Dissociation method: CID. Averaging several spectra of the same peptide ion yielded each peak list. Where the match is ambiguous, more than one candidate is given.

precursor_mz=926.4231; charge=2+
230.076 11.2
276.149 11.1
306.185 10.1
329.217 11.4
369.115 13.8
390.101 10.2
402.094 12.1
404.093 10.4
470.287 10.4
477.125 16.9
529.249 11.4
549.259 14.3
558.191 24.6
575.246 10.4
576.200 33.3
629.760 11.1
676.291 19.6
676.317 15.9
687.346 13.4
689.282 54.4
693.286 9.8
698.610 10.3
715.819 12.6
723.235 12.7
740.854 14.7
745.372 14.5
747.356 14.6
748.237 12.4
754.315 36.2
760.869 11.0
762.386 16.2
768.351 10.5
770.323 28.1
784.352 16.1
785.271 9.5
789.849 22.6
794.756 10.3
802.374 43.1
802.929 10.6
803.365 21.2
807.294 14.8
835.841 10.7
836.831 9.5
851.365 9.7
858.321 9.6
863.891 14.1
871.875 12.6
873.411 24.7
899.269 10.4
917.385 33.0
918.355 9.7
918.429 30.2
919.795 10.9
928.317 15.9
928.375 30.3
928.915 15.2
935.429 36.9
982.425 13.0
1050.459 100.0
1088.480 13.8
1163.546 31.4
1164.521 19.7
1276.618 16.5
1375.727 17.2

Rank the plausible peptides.
GC[Carbamidomethyl]DGSVLLDSTANNTAEK
Probability correct: 99%

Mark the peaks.
y10 1050.46
b7 689.28
b8 802.37
y9 935.43
b6 576.20
b9 917.39
y11 1163.55
y9-NH3 918.43
b6-H2O 558.19
b8 iso1 803.37
b5 477.13
y12 1276.62
b8-H2O 784.35
y6 676.32
y7 747.36
y2 276.15
b4 390.10

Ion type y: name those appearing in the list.
y2, y6, y7, y9, y10, y11 and y12.

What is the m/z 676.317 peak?
For m/z 676.317, the assignment is y6: the last 6 residues (NNTAEK), charge 1+.

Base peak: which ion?
mz=1050.459; ion=y10; description=the last 10 residues (DSTANNTAEK), charge 1+